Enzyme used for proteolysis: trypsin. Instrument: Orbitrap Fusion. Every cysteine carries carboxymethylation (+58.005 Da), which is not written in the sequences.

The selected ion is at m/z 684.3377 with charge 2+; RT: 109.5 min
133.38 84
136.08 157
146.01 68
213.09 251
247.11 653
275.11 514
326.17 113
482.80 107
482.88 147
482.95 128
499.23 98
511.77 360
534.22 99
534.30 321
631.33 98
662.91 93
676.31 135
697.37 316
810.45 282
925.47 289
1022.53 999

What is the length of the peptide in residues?
Peptide length = 11 residues.

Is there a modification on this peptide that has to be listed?
No, there is none to report.

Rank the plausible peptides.
CLAPDIYPVYR
Confidence in the match: secure, 99%

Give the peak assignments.
1022.53 [y8], 247.11 [a2], 275.11 [b2], 511.77 [y8^2+], 534.30 [y4], 697.37 [y5], 925.47 [y7], 810.45 [y6], 213.09 [internal-PD], 136.08 [imm(Y)], 326.17 [internal-PDI]

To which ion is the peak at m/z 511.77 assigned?
The annotation at m/z 511.77 is y8^2+, which stands for the last 8 residues (PDIYPVYR), charge 2+.

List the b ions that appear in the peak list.
b2.

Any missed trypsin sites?
The peptide contains none.

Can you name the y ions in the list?
y4, y5, y6, y7 and y8.